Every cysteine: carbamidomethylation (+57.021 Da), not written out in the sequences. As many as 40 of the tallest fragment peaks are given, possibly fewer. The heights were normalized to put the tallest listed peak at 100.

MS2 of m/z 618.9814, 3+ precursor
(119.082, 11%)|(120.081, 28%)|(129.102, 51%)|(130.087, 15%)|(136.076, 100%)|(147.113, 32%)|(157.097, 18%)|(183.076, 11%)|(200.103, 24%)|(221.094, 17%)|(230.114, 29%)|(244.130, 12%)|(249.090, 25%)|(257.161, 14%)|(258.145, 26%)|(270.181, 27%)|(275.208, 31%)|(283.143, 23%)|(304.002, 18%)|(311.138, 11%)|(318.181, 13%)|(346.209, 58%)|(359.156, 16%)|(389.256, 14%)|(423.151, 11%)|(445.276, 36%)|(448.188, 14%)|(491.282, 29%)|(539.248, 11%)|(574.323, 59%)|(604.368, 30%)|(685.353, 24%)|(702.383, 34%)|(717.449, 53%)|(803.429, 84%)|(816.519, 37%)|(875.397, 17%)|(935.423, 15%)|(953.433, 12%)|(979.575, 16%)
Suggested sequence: VGLFYGSDGGVTQEVAQK (prob. 0.99)
Matched intensity: 70%
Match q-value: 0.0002
From protein: Flavodoxin (fldA, A0AAI8MQU1)
Organism: Helicobacter cinaedi
Observed mass: 1853.922 Da
Fragment assignments: 120.081 imm. F | 129.102 a2 | 130.087 y1-NH3 | 136.076 imm. Y | 147.113 y1 | 157.097 b2 | 200.103 internal AQ | 221.094 internal YG | 230.114 internal TQ | 257.161 y2-H2O | 258.145 y2-NH3 | 270.181 b3 | 283.143 internal FY-CO | 311.138 internal FY | 318.181 internal GLF | 346.209 y3 | 359.156 internal TQE | 423.151 internal YGSD | 445.276 y4 | 574.323 y5 | 685.353 y6-NH3 | 702.383 y6 | 803.429 y7 | 935.423 b10-H2O | 953.433 b10
Likely co-fragmented peptide: M[Oxidation]TAQLENAYVLLTDKK (3+), giving 249.090 b2 | 275.208 y2 | 448.188 b4 | 491.282 y4 | 604.368 y5 | 717.449 y6 | 816.519 y7 | 875.397 b8

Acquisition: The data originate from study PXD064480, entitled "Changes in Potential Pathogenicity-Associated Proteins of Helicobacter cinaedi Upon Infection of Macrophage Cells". Species: Helicobacter cinaedi CCUG 18818 = ATCC BAA-847. Sample conditions: strain: ATCC BAA-847. Proteins were cut into peptides with trypsin. Data acquired on Q Exactive HF.